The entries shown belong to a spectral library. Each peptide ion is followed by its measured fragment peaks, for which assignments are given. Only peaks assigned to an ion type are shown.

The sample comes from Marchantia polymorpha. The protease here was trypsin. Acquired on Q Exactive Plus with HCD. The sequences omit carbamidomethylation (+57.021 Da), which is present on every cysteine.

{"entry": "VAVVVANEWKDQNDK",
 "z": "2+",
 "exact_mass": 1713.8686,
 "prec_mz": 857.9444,
 "msms": [
  {"x": 129.102, "intensity": 15, "ion": "y1-18"},
  {"x": 143.118, "intensity": 18, "ion": "a2"},
  {"x": 171.113, "intensity": 45, "ion": "b2"},
  {"x": 270.181, "intensity": 100, "ion": "b3"},
  {"x": 341.254, "intensity": 28, "ion": "a4"},
  {"x": 369.250, "intensity": 52, "ion": "b4"},
  {"x": 504.243, "intensity": 19, "ion": "y4"},
  {"x": 619.268, "intensity": 19, "ion": "y5"},
  {"x": 673.829, "intensity": 21, "ion": "y11(2+)"},
  {"x": 723.348, "intensity": 19, "ion": "y12(2+)"},
  {"x": 772.888, "intensity": 30, "ion": "y13(2+)"},
  {"x": 933.445, "intensity": 25, "ion": "y7"},
  {"x": 1062.491, "intensity": 19, "ion": "y8"},
  {"x": 1176.532, "intensity": 42, "ion": "y9"},
  {"x": 1247.573, "intensity": 61, "ion": "y10"},
  {"x": 1346.624, "intensity": 38, "ion": "y11"}
]}
Certainty: 0.99